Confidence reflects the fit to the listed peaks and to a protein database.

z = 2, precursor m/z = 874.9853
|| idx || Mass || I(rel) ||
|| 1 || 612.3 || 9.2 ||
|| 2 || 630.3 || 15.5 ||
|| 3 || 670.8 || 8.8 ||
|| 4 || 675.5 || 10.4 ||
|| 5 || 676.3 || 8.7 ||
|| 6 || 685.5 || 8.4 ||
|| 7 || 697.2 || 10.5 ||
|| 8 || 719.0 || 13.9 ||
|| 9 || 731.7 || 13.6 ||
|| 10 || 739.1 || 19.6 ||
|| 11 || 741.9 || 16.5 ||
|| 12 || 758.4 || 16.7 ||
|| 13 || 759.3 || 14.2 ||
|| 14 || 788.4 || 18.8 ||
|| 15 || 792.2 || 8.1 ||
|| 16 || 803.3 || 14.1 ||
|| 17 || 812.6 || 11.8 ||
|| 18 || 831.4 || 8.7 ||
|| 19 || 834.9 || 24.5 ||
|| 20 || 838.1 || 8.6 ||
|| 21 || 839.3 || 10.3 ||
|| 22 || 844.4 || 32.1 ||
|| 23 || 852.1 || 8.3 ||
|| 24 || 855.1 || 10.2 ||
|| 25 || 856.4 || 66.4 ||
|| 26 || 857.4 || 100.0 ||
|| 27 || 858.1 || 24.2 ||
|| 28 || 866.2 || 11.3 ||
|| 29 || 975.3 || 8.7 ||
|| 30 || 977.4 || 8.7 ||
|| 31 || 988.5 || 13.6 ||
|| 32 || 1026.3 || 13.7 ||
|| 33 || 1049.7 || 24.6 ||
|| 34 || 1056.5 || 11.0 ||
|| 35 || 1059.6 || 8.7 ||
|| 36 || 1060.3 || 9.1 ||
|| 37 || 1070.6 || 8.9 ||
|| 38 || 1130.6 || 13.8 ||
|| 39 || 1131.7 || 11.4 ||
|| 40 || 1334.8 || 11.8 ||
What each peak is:
675.5 → y7
788.4 → y8
866.2 → parent-18(2+)
988.5 → y10
1056.5 → b11-18
1059.6 → y11
1130.6 → y12
1334.8 → y14
Match: VAMLGFAASILGEAITGK [very likely, 90%]
Share of listed intensity explained: 15%
Bond coverage: 6 of 17
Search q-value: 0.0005
From protein: Photosystem II 22 kDa protein, chloroplastic (KP509_36G021200, A0A8T2QA93)
Location: 99-116
Organism: Ceratopteris richardii
Measured neutral mass: 1747.956 Da

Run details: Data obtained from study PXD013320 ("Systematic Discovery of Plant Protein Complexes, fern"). Origin (species): Ceratopteris richardii. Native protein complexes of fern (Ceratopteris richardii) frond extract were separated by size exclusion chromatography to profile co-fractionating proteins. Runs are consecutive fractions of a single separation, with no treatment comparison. Recorded for this sample: run type: fraction series; material: frond extract; extract: native extract, size exclusion chromatography. Digestion enzyme: trypsin. The spectra were recorded on Orbitrap Fusion. Fragment masses are of low resolution, good to about 0.5 m/z.